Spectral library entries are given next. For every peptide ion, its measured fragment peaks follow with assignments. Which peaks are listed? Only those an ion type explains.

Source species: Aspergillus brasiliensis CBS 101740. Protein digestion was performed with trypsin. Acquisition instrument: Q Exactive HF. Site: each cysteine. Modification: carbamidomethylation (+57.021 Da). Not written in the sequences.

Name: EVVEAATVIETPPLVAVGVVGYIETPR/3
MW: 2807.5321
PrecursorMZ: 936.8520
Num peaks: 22
201.12 14 a2
229.12 12 b2
272.17 23 y2
308.20 20 int(PPL)
373.22 30 y3
407.27 24 int(PPLV)
478.30 21 int(PPLVA)
528.27 9 b5
599.30 22 b6
615.34 17 y5
682.34 37 b7-H2O
778.41 34 y6
781.41 38 b8-H2O
799.42 20 b8
833.98 53 y16++
835.43 100 y7
934.50 55 y8
1033.56 25 y9
1090.59 80 y10
1189.64 26 y11
1260.70 43 y12
1666.95 11 y16
ID confidence: 99%

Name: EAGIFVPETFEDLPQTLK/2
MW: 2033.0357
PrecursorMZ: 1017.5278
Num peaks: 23
143.12 9 int(GI-CO)
171.11 5 int(GI)
242.15 6 int(AGI)
258.11 16 b3
318.18 6 int(GIF)
343.20 11 a4
353.18 9 b4-H2O
371.19 13 b4
389.22 4 int(AGIF)
490.27 8 a5
500.25 9 b5-H2O
518.26 8 b5
586.36 50 y5
699.44 17 y6
709.36 8 y12++
719.29 9 int(PETFED)
943.50 5 y8
1090.58 5 y9
1191.61 9 y10
1399.71 9 y12-H2O
1417.72 100 y12
1516.77 11 y13
1663.84 11 y14
ID confidence: 99%